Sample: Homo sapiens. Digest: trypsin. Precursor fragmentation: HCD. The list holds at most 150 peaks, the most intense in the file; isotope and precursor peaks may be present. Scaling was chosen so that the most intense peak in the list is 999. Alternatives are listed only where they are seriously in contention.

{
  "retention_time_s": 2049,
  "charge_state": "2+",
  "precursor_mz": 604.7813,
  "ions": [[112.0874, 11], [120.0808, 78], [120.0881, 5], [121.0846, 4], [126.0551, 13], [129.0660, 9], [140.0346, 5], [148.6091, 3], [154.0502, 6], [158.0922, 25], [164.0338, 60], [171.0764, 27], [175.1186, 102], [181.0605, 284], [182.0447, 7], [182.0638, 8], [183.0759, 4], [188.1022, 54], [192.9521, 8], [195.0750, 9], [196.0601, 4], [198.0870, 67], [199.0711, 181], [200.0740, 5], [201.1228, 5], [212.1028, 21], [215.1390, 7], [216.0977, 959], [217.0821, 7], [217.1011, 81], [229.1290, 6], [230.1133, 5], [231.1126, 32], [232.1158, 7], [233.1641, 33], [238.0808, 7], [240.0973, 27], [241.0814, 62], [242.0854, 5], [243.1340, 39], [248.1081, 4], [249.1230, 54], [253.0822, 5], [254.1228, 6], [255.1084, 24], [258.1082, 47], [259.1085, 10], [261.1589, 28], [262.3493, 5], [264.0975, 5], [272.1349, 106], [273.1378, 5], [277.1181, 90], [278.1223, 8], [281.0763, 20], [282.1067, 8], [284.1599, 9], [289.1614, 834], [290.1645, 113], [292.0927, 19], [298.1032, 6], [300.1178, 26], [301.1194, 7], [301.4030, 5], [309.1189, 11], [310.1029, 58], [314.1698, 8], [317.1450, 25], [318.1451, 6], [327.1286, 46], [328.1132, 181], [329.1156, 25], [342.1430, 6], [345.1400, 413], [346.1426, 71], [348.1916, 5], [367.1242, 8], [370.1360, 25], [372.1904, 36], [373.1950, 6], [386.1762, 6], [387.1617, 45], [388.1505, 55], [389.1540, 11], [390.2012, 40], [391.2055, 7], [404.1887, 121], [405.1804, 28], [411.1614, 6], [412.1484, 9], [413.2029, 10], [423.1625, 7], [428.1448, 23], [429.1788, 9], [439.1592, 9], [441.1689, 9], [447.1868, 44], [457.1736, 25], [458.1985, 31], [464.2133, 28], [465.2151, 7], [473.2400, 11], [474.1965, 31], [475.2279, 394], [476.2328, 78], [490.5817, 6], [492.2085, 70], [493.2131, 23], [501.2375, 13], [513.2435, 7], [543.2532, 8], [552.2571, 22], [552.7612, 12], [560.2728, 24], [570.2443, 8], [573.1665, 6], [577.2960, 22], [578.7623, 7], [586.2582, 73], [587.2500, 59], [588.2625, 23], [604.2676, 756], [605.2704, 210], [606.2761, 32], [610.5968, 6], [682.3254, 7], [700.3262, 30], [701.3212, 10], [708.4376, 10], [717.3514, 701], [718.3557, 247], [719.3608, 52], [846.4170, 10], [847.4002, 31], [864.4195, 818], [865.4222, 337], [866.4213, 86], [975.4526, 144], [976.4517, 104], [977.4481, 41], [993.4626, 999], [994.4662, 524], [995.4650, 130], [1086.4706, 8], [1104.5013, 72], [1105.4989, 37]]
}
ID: SQEFLEADNR
Estimated confidence: firm
Next best: none
Elemental formula: C50H77N15O20; Calculated mass: 1207.5469 Da; Mass error: +0.9 ppm; Share of listed intensity explained: 80%; Backbone bonds with an ion: 7 of 9; Protein's organism: Homo sapiens; Measured neutral mass: 1207.548 Da; Order not shown by the fragments: S1-Q2, L5-E6
Ion assignments: 175.1186 -> y1, 289.1614 -> y2, 404.1887 -> y3, 475.2279 -> y4, 717.3514 -> y6, 864.4195 -> y7, 993.4626 -> y8, 216.0977 -> b2, 345.1400 -> b3, 492.2085 -> b4, 158.0922 -> y1-NH3, 272.1349 -> y2-NH3, 386.1762 -> y3-H2O, 387.1617 -> y3-NH3, 458.1985 -> y4-NH3, 586.2582 -> y5-H2O, 700.3262 -> y6-NH3, 846.4170 -> y7-H2O, 847.4002 -> y7-NH3, 975.4526 -> y8-H2O, 1104.5013 -> y9-NH3, 552.2571 -> y9-H2O++, 198.0870 -> b2-H2O, 199.0711 -> b2-NH3, 327.1286 -> b3-H2O, 328.1132 -> b3-NH3, 474.1965 -> b4-H2O, 588.2625 -> b5-NH3, 188.1022 -> a2, 317.1450 -> a3, 464.2133 -> a4, 215.1390 -> int. LE-CO, 230.1133 -> int. QE-CO, 233.1641 -> int. FL-CO, 240.0973 -> int. QE-H2O, 243.1340 -> int. LE, 249.1230 -> int. EF-CO, 258.1082 -> int. QE, 259.1085 -> int. EF-H2O, 261.1589 -> int. FL, 277.1181 -> int. EF, 314.1698 -> int. LEA, 372.1904 -> int. EFL-H2O, 390.2012 -> int. EFL, 112.0874 -> R-NH3 immonium, 120.0808 -> F immonium, 121.0846 -> F immonium isotope, 200.0740 -> b2-NH3 isotope, 217.1011 -> b2 isotope, 273.1378 -> y2-NH3 isotope, 278.1223 -> int. EF isotope, 290.1645 -> y2 isotope, 318.1451 -> a3 isotope, 329.1156 -> b3-NH3 isotope, 346.1426 -> b3 isotope, 373.1950 -> int. EFL-H2O isotope, 391.2055 -> int. EFL isotope, 465.2151 -> a4 isotope, 476.2328 -> y4 isotope, 493.2131 -> b4 isotope, 552.7612 -> y9-H2O++ isotope, 718.3557 -> y6 isotope, 719.3608 -> y6 2nd isotope, 865.4222 -> y7 isotope, 866.4213 -> y7 2nd isotope, 976.4517 -> y8-H2O isotope, 977.4481 -> y8-H2O 2nd isotope, 994.4662 -> y8 isotope, 995.4650 -> y8 2nd isotope, 1105.4989 -> y9-NH3 isotope